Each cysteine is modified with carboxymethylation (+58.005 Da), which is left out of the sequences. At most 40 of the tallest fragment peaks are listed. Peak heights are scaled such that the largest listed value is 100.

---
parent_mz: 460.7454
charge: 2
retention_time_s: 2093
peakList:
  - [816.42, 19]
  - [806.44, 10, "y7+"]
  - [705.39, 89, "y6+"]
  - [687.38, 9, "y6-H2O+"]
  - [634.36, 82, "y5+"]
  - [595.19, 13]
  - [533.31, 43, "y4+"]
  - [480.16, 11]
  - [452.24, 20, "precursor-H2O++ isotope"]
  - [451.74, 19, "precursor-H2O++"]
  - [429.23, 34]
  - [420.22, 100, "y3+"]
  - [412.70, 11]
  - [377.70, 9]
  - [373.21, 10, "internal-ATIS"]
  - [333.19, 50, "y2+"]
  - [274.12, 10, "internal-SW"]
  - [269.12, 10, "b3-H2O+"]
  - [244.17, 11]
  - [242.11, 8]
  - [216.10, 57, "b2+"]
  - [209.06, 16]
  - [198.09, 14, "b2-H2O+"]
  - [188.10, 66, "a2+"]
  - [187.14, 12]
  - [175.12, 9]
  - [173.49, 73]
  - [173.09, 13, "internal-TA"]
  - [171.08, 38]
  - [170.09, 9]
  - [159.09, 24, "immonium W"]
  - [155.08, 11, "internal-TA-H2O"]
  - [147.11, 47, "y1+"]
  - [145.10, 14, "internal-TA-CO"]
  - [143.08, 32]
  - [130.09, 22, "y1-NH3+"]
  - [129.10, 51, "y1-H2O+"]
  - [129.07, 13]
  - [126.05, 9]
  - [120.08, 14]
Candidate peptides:
1) NTATISWK: 99%
Modified residues: none; Chemical formula: C41H65N11O13; Monoisotopic mass: 919.4763 Da; Mass error: -0.1 ppm; Matched intensity: 69%; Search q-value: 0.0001; Measured neutral mass: 919.476 Da

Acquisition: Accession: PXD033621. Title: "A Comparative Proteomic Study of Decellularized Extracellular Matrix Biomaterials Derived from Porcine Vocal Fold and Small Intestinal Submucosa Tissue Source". Sample origin: Sus scrofa. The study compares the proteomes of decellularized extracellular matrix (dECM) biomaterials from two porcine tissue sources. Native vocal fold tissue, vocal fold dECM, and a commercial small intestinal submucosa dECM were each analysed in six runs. Recorded for this sample: material: vocal fold; treatment: native (not decellularized). Enzymatic digestion was performed using trypsin. Instrument of acquisition: Orbitrap Fusion.